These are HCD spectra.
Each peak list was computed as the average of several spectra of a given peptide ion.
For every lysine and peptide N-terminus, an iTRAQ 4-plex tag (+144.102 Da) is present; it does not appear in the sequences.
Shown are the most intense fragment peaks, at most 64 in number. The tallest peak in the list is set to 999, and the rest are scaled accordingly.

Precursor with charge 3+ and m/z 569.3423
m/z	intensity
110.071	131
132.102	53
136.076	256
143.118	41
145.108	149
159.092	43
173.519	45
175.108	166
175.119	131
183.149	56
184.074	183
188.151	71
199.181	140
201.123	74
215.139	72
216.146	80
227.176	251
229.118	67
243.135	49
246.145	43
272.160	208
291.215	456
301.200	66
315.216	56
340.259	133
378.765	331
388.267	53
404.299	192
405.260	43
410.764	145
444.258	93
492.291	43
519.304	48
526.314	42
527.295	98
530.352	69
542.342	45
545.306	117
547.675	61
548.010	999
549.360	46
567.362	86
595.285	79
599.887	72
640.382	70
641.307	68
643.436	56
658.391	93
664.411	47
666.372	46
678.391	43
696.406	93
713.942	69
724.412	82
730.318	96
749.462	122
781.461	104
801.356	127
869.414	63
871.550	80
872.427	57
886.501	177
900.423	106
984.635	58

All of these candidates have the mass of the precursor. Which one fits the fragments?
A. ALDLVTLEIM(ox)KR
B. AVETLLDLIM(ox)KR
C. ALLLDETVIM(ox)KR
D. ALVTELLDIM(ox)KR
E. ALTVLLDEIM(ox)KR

It is B, AVETLLDLIM(ox)KR. Per candidate, the matched b and y ions number 3 for A, 9 for B, 2 for C, 3 for D and 2 for E.

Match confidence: 0.99
Peak labels:
y1+ 175.119
y5++ 410.764
y10++ 696.406
b1+ 216.146
b2+ 315.216
b3+ 444.258
b4+ 545.306
b5+ 658.391
b7+ 886.501
y3-CH4SO+ 530.352
y4-CH4SO+ 643.436
y5-CH4SO++ 378.765
y6-CH4SO+ 871.550
y7-CH4SO+ 984.635
y10-CH4SO++ 664.411
b4-H2O+ 527.295
b5-H2O+ 640.382
a1+ 188.151
p-CH4SO+++ 548.010
cleaved tag 145.108